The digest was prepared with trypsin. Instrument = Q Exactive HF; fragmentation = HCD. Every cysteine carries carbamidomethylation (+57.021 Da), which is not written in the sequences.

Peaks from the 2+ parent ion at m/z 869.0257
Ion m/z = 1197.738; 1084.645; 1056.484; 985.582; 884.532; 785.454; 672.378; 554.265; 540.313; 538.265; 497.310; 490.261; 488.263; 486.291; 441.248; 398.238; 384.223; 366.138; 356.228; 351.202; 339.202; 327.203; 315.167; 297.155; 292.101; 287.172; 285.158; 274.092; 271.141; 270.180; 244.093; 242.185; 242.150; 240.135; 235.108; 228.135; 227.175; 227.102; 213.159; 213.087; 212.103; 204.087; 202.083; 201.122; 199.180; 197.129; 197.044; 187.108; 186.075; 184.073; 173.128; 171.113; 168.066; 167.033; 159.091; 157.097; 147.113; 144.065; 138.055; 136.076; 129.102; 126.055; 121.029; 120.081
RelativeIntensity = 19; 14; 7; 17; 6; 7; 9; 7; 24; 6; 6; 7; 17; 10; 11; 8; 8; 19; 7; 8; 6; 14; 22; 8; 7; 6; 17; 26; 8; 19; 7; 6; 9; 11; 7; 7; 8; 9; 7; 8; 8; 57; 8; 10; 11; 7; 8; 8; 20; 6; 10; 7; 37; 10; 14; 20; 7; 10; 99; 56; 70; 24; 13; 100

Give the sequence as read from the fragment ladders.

With m/z 869.0257 and charge 2+, the precursor has a neutral mass of 1736.037 Da.

The y series is read from the C-terminus and starts from water plus a proton (19.018):
y1 147.113: +128.095 = K
y3 351.202: +204.089 = perhaps F + G (order unknown)
y4 488.263: +137.061 = H
y6 672.378: +184.115 = perhaps A + L/I (order unknown)
y7 785.454: +113.076 = L/I
y8 884.532: +99.078 = V
y9 985.582: +101.050 = T
y10 1084.645: +99.063 = V
y11 1197.738: +113.093 = L/I
Step from the last y ion to MH+: 539.31 = residues left unassigned

The b series is read from the N-terminus and starts from a proton (1.007):
b? 157.097: +156.090 = perhaps R, or G + V (order unknown)
b? 270.180: +113.083 = L/I
b? 327.203: +57.023 = G
b? 441.248: +114.045 = N
b? 540.313: +99.065 = V

Partial sequence: {156.090}LGNVLVTVL{184.115}H{204.089}K. Read L as L or I.

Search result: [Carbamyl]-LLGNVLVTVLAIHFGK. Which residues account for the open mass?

156.090 = [Carbamyl]-L (calculated 156.090)
184.115 = AI (calculated 184.121)
204.089 = FG (calculated 204.090)
The whole peptide comes to 1736.035 Da, against 1736.037 measured.

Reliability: fairly high
Assigned peaks:
imm. F	120.081
a1	129.102
b5	540.313
b1	157.097
y11	1197.738
b2	270.180
y9	985.582
y4	488.263
b3	327.203
y10	1084.645
b4	441.248
y6	672.378
int. LGNV	384.223
int. GNV	271.141
y3	351.202
y2-17	187.108
y7	785.454
y1	147.113
y8	884.532
a2	242.185